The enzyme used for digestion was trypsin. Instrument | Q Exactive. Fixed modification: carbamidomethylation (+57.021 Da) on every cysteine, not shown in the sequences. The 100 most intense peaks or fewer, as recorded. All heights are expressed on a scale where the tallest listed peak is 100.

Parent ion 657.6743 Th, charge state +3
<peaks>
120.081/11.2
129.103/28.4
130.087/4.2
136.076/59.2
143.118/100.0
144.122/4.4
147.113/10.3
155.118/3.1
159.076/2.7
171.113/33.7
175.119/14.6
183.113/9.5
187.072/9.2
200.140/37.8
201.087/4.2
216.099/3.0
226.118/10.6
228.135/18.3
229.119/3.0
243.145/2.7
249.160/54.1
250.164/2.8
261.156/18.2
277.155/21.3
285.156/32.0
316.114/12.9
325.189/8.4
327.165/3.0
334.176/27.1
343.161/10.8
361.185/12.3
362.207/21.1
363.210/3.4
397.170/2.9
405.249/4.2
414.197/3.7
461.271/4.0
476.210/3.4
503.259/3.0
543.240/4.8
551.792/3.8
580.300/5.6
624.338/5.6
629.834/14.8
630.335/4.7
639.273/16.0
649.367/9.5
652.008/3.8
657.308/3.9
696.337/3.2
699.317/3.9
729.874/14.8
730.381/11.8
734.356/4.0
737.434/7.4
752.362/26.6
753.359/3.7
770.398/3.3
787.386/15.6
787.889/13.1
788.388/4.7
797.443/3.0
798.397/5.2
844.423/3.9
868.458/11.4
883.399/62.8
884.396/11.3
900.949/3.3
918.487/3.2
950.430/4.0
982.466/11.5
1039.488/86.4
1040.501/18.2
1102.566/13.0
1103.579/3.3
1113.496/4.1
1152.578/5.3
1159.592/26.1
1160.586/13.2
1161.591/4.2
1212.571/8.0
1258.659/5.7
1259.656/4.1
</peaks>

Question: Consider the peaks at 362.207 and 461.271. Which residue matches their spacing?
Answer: The spacing comes out at 99.064. That corresponds to valine (V), residue mass 99.068.

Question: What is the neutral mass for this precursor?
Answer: From (m/z − 1.00728) × 3 we get 1970.001 Da.

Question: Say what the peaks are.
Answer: y1-H2O 129.103 | y1-NH3 130.087 | Imm-Y 136.076 | a2 143.118 | a2 M+1 144.122 | y1 147.113 | int(DA-CO) 159.076 | b2 171.113 | int(DA) 187.072 | int(IN-CO) 200.140 | int(AE) 201.087 | int(TN) 216.099 | int(IN) 228.135 | int(LD) 229.119 | y2-H2O 243.145 | int(LY-CO) 249.160 | int(LY-CO) M+1 250.164 | y2 261.156 | int(LY) 277.155 | b3 285.156 | int(DAE) 316.114 | int(NLD) 343.161 | y3 362.207 | y3 M+1 363.210 | int(NLDA) 414.197 | y4 461.271 | y8²⁺ 503.259 | y9²⁺ 551.792 | y10²⁺ 580.300 | y5 624.338 | y11²⁺ 629.834 | y11²⁺ M+1 630.335 | y13²⁺ 729.874 | y13²⁺ M+1 730.381 | y14²⁺ 787.386 | y14²⁺ M+1 787.889 | y14²⁺ M+2 788.388 | y7 868.458 | y16²⁺ 900.949 | y9 1102.566 | y9 M+1 1103.579 | y10 1159.592 | y10 M+1 1160.586 | y10 M+2 1161.591 | y11 1258.659 | y11 M+1 1259.656

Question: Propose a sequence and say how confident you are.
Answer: GINLDAEVGPHMLYVTNK
How sure: secure

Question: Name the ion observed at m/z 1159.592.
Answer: At m/z 1159.592 the ion is y10, which denotes the last 10 residues (GPHMLYVTNK), charge 1+.

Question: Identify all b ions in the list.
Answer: b2 and b3.